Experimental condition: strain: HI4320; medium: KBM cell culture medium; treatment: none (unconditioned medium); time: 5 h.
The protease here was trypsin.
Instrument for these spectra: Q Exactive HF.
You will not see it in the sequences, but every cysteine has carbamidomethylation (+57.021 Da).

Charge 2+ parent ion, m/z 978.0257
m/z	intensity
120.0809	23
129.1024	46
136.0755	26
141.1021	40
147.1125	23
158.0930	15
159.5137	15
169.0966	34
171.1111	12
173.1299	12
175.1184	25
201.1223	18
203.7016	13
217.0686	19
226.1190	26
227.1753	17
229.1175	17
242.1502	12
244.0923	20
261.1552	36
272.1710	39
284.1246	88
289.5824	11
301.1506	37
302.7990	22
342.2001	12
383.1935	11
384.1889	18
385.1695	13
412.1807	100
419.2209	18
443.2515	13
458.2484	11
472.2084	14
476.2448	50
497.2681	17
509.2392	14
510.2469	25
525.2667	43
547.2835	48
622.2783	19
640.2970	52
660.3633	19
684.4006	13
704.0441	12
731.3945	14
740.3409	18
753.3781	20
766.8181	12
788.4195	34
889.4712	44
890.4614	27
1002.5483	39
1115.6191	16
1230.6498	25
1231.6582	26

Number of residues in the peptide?
Length: 20 residues.

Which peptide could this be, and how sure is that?
#1 VTPADQIDIITGALAGSANK | 0.99

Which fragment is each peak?
412.1807 [internal PADQ] | 284.1246 [internal PAD] | 476.2448 [y5] | 547.2835 [y6] | 129.1024 [y1-H2O] | 889.4712 [y10] | 525.2667 [internal PADQI] | 1002.5483 [y11] | 261.1552 [y2] | 788.4195 [y9] | 1231.6582 [y13 isotope] | 1230.6498 [y13] | 147.1125 [y1] | 660.3633 [y7] | 201.1223 [b2] | 419.2209 [y4] | 1115.6191 [y12] | 731.3945 [y8] | 385.1695 [internal TPAD] | 173.1299 [a2] | 242.1502 [internal GAL] | 342.2001 [internal IDI]

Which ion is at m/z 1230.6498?
At m/z 1230.6498: y13, corresponding to the last 13 residues (DIITGALAGSANK), charge 1+.

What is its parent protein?
Acetylglutamate kinase (argB, B4F1G7, Proteus mirabilis), residues 66 to 85.

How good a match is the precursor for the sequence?
The error is -0.1 ppm relative to the theoretical m/z of 978.0258.